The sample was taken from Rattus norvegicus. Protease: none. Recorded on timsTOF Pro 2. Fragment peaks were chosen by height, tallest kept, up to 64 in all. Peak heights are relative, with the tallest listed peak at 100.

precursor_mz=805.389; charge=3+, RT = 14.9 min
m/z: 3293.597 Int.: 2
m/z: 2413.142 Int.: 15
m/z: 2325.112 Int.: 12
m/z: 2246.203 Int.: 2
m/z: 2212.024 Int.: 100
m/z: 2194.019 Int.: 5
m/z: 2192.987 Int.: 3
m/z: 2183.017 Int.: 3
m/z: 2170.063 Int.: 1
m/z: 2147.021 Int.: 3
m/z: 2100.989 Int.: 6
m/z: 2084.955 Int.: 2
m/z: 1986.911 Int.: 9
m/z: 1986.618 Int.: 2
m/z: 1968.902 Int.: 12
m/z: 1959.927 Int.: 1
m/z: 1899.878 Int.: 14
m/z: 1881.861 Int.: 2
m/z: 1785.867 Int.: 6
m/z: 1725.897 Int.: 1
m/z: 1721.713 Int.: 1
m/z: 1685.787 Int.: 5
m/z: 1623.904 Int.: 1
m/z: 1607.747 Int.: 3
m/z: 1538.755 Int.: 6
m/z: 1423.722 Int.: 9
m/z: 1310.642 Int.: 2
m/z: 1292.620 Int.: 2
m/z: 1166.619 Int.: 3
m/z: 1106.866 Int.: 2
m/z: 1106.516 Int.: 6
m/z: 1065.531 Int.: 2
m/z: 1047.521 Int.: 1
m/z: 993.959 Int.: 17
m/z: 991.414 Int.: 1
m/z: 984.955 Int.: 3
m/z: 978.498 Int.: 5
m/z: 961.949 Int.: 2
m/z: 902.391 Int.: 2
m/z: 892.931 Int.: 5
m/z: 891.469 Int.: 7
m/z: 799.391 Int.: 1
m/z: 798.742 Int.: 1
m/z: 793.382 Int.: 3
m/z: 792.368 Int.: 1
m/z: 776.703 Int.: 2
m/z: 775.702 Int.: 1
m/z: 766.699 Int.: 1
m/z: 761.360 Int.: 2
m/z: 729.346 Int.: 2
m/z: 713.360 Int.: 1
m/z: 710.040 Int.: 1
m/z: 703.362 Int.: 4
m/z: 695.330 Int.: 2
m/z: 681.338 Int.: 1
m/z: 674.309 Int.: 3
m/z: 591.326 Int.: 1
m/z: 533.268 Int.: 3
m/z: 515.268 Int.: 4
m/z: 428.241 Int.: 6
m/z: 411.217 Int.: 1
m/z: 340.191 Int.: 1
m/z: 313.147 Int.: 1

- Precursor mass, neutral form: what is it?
  2413.145 Da, the result of (m/z minus 1.00728) times 3.

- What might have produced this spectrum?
  1. SPRHLSNVSSTGSIDM(+15.99)VDSPQLA: 0.99

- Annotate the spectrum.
  - b21, 2212.024
- b19++, 993.959
- b18, 1899.878
- b19-H2O, 1968.902
- b22, 2325.112
- b19, 1986.911
- b14, 1423.722
- b8, 891.469
- b21++, 1106.516
- y4, 428.241
- b15, 1538.755
- b17++, 892.931
- b9, 978.498
- b16, 1685.787
- b21-H2O, 2194.019
- b14-H2O++, 703.362
- y5, 515.268
- b10++, 533.268
- b19-H2O++, 984.955
- b13, 1310.642
- b15-NH3++, 761.360
- b10, 1065.531
- b18-H2O, 1881.861
- b13-H2O, 1292.620
- b5, 591.326
- prec-H2O+++, 799.391
- y4-NH3, 411.217
- y9, 991.414
- b10-H2O, 1047.521
- int(SPQ), 313.147

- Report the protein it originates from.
  Microtubule-associated protein tau (Mapt, P19332), residues 715 to 737; the same sequence is also encoded elsewhere (other genes: 1).

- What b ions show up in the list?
  b5, b8, b9, b10, b13, b14, b15, b16, b17, b18, b19, b21 and b22.

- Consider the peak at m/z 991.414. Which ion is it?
  m/z 991.414, ion y9, the last 9 residues (DMVDSPQLA), charge 1+.

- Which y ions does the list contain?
  y4, y5 and y9.